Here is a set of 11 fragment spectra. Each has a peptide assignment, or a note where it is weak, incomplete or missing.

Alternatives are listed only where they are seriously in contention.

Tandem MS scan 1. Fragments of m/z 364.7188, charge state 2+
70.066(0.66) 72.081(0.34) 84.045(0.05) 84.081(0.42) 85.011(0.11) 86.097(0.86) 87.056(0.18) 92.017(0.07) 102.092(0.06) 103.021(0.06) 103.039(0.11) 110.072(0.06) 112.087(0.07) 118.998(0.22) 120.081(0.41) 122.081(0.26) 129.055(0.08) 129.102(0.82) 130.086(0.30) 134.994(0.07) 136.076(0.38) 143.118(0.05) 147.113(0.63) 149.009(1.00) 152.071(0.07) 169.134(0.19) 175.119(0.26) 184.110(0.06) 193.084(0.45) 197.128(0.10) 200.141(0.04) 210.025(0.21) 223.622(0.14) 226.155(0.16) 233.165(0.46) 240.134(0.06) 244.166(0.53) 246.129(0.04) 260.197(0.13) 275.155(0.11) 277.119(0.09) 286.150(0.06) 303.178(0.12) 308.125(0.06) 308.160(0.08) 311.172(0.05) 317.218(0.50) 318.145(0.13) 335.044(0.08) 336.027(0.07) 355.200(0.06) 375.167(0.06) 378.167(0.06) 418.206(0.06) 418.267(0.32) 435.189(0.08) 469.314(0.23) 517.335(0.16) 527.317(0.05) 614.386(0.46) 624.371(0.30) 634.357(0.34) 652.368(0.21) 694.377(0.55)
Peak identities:
immonium P	70.066
immonium V	72.081
immonium K-17	84.081
immonium L/I	86.097
a1	87.056
y1-18	129.102
y1-17	130.086
y1	147.113
a2	184.110
y2	260.197
b3	311.172
y3	317.218
internal-PVTG	355.200
y4	418.267
y5	517.335
y6	614.386
First choice: NPVTGIK
Confidence: 95%
Elemental formula: C32H57N9O10 | Error: +0.3 ppm | Bond coverage: 6 of 6 | Protein match: Inosine-5'-monophosphate dehydrogenase 4 (IMD4, P50094)

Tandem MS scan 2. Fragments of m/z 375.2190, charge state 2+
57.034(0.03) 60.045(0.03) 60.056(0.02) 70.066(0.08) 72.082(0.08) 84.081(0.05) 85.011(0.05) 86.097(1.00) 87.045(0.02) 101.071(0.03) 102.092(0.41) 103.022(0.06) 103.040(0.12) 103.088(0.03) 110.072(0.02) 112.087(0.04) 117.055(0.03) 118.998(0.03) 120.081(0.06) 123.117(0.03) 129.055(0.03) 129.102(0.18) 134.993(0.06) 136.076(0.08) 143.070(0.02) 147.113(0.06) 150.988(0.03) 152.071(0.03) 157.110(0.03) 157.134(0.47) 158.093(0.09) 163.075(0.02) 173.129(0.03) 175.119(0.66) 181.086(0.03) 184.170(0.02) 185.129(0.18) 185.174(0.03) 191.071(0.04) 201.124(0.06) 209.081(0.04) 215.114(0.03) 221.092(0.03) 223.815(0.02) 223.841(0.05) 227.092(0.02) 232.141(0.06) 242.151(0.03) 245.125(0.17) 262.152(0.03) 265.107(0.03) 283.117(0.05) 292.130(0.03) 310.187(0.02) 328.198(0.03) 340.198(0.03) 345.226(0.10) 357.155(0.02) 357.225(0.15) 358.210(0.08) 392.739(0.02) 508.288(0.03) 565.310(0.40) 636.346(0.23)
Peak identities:
immonium L/I	86.097
immonium R-17	112.087
immonium Y	136.076
y1-18	157.110
a2	157.134
y1-17	158.093
y1	175.119
b2	185.129
y2-17	215.114
internal-GY	221.092
y2	232.141
b3	242.151
internal-AGY	292.130
y3-17	328.198
y3	345.226
y4	508.288
y5	565.310
y6	636.346
First choice: LAGYIGR
Confidence: 90%
Elemental formula: C34H56N10O9 | Error: +0.4 ppm | Bond coverage: 6 of 6 | Protein match: 60S ribosome subunit biogenesis protein NIP7 (NIP7, Q08962)

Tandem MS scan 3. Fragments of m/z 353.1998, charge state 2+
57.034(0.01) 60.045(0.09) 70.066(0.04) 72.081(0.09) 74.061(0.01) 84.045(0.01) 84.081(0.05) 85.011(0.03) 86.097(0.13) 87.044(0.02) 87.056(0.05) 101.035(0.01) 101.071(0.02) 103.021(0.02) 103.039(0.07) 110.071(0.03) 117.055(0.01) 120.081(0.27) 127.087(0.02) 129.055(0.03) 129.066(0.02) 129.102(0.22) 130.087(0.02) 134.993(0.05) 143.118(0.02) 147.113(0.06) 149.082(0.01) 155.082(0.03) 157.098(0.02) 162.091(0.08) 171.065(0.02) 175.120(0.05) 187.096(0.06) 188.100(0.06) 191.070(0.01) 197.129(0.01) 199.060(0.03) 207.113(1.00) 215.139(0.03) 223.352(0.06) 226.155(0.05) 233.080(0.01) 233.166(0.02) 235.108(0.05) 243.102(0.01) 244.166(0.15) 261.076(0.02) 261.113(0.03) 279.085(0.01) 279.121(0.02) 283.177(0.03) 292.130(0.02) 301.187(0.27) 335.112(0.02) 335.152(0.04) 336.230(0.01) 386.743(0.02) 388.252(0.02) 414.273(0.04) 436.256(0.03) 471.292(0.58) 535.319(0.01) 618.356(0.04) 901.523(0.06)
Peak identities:
a1	60.045
immonium P	70.066
immonium K-17	84.081
immonium L/I	86.097
immonium F	120.081
internal-GP-28	127.087
y1-18	129.102
y1-17	130.087
y1	147.113
internal-GP	155.082
a2	207.113
y2-18	226.155
b2	235.108
y2	244.166
y3-18	283.177
b3	292.130
y3	301.187
y4	414.273
y5	471.292
y6	618.356
First choice: SFGLGPK
Confidence: 95%
Elemental formula: C33H52N8O9 | Error: -1.0 ppm | Bond coverage: 6 of 6 | Protein match: Glutamine--fructose-6-phosphate aminotransferase [isomerizing] (GFA1, P14742)

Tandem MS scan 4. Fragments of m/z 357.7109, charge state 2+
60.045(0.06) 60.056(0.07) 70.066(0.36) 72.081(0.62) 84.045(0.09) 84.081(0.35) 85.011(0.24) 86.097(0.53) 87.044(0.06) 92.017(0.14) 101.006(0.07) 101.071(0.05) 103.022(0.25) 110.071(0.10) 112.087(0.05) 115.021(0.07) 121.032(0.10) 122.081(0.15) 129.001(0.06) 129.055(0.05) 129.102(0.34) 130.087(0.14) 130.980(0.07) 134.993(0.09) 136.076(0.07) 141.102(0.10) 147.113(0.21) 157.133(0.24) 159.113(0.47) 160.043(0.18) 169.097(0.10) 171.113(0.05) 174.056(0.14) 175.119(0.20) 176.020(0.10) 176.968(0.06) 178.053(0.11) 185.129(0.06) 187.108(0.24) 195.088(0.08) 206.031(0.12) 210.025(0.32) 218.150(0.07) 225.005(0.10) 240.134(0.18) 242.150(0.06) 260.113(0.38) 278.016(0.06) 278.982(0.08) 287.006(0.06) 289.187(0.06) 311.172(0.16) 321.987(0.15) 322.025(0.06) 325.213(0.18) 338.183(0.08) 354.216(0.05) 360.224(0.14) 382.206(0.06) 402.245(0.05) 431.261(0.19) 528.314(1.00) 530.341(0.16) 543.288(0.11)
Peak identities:
immonium S	60.045
immonium P	70.066
immonium V	72.081
immonium K-17	84.081
y1-18	129.102
y1-17	130.087
y1	147.113
a2	159.113
b2-18	169.097
b2	187.108
y2	218.150
internal-PAA	240.134
y3	289.187
internal-PAAA	311.172
y4	360.224
internal-PAAAA	382.206
y5	431.261
y6	528.314
First choice: VSPAAAAK
Confidence: 95%
Elemental formula: C31H55N9O10 | Error: +0.1 ppm | Bond coverage: 6 of 7 | Protein match: Small ribosomal subunit protein eS26B (RPS26B, P39939)

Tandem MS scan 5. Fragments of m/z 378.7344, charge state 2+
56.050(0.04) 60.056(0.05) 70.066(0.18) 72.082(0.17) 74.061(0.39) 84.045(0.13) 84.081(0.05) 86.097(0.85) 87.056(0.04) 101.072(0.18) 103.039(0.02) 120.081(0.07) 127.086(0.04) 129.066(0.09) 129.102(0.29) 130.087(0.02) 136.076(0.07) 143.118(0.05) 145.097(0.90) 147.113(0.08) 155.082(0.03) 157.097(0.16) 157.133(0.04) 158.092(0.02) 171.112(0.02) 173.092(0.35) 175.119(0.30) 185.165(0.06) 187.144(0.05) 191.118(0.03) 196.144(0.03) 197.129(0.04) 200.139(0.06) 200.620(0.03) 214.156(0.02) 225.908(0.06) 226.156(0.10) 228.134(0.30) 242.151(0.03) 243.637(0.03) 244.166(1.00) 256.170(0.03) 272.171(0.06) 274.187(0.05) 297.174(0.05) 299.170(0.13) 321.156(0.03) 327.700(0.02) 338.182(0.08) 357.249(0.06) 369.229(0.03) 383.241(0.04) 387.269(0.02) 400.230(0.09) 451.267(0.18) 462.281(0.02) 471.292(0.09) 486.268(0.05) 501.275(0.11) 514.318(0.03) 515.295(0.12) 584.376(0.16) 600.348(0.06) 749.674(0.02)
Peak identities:
immonium P	70.066
a1	74.061
immonium K-17	84.081
immonium L/I	86.097
immonium N	87.056
y1-18	129.102
y1-17	130.087
a2	145.097
y1	147.113
b2-18	155.082
b2	173.092
internal-LN-28	200.139
y2-18	226.156
internal-LN	228.134
y2	244.166
internal-ALN	299.170
y3	357.249
y4	471.292
y5	584.376
First choice: TALNIPK
Confidence: 80%

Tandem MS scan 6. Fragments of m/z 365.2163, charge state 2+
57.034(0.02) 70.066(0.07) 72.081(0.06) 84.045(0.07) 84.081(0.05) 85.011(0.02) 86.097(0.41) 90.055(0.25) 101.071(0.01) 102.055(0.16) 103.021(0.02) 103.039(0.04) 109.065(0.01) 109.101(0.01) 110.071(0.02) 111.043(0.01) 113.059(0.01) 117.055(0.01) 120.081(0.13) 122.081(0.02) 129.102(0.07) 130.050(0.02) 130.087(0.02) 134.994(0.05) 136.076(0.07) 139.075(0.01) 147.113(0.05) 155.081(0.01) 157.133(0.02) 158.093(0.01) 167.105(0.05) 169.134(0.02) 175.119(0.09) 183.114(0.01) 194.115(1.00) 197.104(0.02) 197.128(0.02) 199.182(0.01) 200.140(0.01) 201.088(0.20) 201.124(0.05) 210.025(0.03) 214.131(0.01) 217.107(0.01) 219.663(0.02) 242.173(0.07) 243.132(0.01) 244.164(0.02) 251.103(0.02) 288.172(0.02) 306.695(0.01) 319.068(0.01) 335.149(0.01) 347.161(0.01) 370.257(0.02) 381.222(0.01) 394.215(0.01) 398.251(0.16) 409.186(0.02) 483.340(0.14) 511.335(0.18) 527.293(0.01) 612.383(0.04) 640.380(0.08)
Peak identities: no assignments
First choice: no confident match

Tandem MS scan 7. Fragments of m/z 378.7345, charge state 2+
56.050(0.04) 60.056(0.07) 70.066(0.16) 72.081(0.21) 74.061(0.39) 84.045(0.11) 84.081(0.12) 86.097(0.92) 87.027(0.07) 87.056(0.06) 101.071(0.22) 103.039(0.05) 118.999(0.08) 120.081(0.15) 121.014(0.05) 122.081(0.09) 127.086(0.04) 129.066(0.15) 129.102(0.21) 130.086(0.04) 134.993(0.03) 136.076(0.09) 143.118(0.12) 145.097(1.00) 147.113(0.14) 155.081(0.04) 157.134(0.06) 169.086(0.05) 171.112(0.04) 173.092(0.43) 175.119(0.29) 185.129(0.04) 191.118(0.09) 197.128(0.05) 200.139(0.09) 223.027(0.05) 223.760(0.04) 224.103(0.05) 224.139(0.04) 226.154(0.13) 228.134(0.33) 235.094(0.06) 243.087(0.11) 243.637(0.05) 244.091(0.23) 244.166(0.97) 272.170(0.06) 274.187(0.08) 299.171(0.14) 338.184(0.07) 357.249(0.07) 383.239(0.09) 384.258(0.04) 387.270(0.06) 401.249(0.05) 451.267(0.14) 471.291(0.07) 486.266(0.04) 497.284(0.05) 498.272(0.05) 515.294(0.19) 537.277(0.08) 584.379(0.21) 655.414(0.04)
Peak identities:
immonium P	70.066
a1	74.061
immonium K-17	84.081
immonium L/I	86.097
immonium N	87.056
y1-18	129.102
y1-17	130.086
a2	145.097
y1	147.113
b2-18	155.081
internal-AL-28	157.134
b2	173.092
internal-AL	185.129
internal-LN-28	200.139
y2-18	226.154
internal-LN	228.134
y2	244.166
internal-ALN	299.171
y3	357.249
y4	471.291
y5	584.379
y6	655.414
First choice: TALNIPK
Confidence: 95%
Elemental formula: C34H61N9O10 | Error: +0.4 ppm | Bond coverage: 6 of 6 | Protein match: ATP-dependent RNA helicase DHH1 (DHH1, P39517)

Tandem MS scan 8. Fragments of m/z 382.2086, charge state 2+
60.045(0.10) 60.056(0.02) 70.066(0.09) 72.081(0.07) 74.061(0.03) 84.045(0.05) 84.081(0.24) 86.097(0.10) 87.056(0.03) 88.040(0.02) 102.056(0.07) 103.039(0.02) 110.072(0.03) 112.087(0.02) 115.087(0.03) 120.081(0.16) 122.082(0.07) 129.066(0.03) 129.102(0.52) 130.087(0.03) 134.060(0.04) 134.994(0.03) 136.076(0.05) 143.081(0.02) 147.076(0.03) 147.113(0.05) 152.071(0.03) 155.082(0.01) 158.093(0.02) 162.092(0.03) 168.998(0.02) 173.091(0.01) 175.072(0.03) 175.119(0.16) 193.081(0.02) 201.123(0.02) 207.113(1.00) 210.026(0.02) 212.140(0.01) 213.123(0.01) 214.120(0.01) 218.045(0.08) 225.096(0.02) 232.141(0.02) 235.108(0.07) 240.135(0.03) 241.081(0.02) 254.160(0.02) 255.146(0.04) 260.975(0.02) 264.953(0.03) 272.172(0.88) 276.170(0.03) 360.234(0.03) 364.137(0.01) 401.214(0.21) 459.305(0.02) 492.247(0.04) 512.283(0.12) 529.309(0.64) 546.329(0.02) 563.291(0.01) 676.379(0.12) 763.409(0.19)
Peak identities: no assignments
First choice: no peptide assigned

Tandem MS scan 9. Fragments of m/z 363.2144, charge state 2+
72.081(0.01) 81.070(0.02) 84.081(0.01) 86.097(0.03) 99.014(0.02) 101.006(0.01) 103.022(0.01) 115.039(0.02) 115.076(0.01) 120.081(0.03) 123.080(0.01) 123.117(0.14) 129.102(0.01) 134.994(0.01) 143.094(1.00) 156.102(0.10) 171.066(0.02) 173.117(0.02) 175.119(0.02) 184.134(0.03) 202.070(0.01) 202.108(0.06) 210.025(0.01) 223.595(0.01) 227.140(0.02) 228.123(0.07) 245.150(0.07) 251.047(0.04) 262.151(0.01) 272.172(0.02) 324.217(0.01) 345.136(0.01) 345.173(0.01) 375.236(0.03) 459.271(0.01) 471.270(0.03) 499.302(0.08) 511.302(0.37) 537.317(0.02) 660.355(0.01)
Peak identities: no assignments
First choice: unknown

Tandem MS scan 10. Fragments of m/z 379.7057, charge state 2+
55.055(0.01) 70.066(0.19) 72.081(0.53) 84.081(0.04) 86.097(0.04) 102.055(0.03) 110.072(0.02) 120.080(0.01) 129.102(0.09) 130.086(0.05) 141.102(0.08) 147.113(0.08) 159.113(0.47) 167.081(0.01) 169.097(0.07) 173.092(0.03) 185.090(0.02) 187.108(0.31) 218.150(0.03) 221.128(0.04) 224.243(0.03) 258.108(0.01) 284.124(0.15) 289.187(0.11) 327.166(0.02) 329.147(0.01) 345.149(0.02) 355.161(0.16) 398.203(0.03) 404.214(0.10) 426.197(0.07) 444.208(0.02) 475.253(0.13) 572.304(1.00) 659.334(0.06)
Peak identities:
immonium P	70.066
immonium V	72.081
immonium K-17	84.081
y1-18	129.102
y1-17	130.086
y1	147.113
a2	159.113
internal-SP-18	167.081
b2-18	169.097
internal-SP	185.090
b2	187.108
y2	218.150
internal-ADA	258.108
internal-PAD	284.124
y3	289.187
internal-ADAA	329.147
internal-PADA	355.161
y4	404.214
internal-PADAA	426.197
y5	475.253
y6	572.304
y7	659.334
First choice: VSPADAAK
Confidence: 98%
Elemental formula: C32H55N9O12 | Error: -0.2 ppm | Bond coverage: 7 of 7 | Protein match: Small ribosomal subunit protein eS26A (RPS26A, P39938)

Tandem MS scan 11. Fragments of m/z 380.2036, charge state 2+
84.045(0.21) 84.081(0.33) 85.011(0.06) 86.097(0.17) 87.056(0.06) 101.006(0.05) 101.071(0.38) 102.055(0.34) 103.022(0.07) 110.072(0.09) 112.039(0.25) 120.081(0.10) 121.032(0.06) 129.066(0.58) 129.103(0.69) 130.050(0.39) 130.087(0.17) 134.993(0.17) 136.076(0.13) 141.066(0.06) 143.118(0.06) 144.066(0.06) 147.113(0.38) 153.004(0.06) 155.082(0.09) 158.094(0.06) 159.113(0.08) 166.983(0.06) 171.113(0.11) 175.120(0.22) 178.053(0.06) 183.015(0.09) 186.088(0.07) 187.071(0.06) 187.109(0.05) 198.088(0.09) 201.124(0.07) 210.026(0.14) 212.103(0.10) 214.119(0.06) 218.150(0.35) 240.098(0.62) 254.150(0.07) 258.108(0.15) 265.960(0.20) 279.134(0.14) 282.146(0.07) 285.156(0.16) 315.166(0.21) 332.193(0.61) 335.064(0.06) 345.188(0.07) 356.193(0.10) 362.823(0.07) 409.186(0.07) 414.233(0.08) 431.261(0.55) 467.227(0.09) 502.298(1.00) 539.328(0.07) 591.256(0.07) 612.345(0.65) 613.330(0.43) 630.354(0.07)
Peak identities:
immonium Q-17	84.045
immonium K-17	84.081
immonium N	87.056
immonium Q	101.071
a1	102.055
y1-18	129.103
b1	130.050
y1-17	130.087
internal-AV-28	143.118
y1	147.113
internal-NA-28	158.094
internal-AV	171.113
internal-NA	186.088
y2-17	201.124
internal-VN	214.119
y2	218.150
b2-18	240.098
b2	258.108
internal-AVN	285.156
y3-17	315.166
y3	332.193
internal-AVNA	356.193
y4-17	414.233
y4	431.261
y5	502.298
y6-17	613.330
y6	630.354
First choice: (+42.01)-SQAVNAK
Confidence: 95%
Elemental formula: C31H54N10O12 | Error: +0.5 ppm | Bond coverage: 6 of 6 | Protein match: Small ribosomal subunit protein uS19 (RPS15, Q01855)

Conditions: The study covers Chlamydomonas reinhardtii and Saccharomyces cerevisiae. Yeast grown in full glucose medium, glass-bead lysis, GFP-Trap pull-down, on-bead trypsin digest, C18 stage tips; 30 cm C18 column, 90 min gradient, Q Exactive HF, data-dependent top15 HCD. Sample details: material: cell lysate; medium: full medium with 2% glucose; extract: GFP-Trap co-immunoprecipitation, on-bead tryptic digest. The proteins were cleaved with trypsin. The measurements were made on Q Exactive HF. Fragments with a clear isotope pattern were recalculated as singly charged ions.